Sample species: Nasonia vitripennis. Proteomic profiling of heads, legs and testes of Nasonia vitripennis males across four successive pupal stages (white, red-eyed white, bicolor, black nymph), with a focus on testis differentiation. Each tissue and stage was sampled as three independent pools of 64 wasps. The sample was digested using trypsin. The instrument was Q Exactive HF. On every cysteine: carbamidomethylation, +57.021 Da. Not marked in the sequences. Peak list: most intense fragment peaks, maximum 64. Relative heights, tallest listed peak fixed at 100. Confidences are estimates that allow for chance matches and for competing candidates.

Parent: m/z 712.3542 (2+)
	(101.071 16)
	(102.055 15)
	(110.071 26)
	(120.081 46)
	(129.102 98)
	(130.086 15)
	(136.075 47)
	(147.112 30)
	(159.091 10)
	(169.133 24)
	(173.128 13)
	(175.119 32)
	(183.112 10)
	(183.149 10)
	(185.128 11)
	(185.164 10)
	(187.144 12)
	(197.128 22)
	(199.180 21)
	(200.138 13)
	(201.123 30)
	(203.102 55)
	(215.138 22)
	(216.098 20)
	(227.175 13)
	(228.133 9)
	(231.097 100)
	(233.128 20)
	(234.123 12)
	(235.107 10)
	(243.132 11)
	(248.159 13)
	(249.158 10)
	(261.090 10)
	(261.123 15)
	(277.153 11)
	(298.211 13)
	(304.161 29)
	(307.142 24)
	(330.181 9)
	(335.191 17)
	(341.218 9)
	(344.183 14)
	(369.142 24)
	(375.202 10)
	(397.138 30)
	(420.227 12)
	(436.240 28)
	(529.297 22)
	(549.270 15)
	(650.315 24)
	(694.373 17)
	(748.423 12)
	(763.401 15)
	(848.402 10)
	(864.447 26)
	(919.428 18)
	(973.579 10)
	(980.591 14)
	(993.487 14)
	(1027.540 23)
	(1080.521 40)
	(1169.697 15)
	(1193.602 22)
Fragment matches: 147.112 -> y1+ +K, 307.142 -> y2+ +C, 420.227 -> y3+ +I, 549.270 -> y4+ +E, 650.315 -> y5+ +T, 763.401 -> y6+ +L, 864.447 -> y7+ +T, 993.487 -> y8+ +E, 1080.521 -> y9+ +S, 1193.602 -> y10+ +L, 231.097 -> b2+ +TE, 344.183 -> b3+ +L, 129.102 -> y1-H2O+, 130.086 -> y1-NH3+, 203.102 -> a2+, 102.055 -> E immonium
Best candidate: TELSETLTEICK 99%
Theoretical neutral mass: 1422.6912 Da; Error: +1.8 ppm; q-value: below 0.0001; Measured neutral mass: 1422.694 Da; Order not fixed by the main ion series: T1-E2